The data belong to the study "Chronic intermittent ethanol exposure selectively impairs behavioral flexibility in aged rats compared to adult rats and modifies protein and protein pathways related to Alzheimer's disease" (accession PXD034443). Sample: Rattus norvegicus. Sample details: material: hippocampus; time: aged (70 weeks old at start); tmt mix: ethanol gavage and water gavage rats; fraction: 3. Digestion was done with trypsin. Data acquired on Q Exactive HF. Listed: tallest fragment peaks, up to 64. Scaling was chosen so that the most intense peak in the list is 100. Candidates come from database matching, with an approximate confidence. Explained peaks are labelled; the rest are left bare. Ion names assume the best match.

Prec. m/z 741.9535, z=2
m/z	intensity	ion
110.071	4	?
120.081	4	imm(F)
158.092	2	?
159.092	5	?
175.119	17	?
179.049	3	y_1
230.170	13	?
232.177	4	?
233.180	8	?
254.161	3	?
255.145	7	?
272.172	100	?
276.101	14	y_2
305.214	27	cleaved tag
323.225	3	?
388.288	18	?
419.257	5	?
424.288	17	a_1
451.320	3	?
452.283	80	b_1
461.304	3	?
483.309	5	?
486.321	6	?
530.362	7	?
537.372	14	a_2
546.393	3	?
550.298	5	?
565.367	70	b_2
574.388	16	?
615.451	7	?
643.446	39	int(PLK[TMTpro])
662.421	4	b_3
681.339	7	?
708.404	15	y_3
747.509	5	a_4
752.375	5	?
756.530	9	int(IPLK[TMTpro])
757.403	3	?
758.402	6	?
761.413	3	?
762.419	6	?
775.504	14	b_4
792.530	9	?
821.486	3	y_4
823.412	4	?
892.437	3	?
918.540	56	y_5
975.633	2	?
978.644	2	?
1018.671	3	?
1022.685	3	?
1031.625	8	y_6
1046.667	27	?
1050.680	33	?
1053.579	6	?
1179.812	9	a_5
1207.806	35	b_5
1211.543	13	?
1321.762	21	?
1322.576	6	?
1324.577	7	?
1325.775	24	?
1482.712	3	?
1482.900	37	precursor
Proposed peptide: [TMTpro]-FIPLK[TMTpro]PC[Carbamidomethyl] (prob. 95%); or [TMTpro]-FLPLK[TMTpro]PC[Carbamidomethyl] (prob. 5%)
Modifications: a TMTpro tag on the N-terminus, a TMTpro tag on K5 and carbamidomethylation on C7
Molecular formula: C58[13C]14H117N11[15N]4O15S
Theoretical neutral mass: 1481.8925 Da
Precursor error: -0.1 ppm
Share of listed intensity explained: 51%
Cleavages seen: 6 of 6
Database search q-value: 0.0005
Neutral mass: 1481.892 Da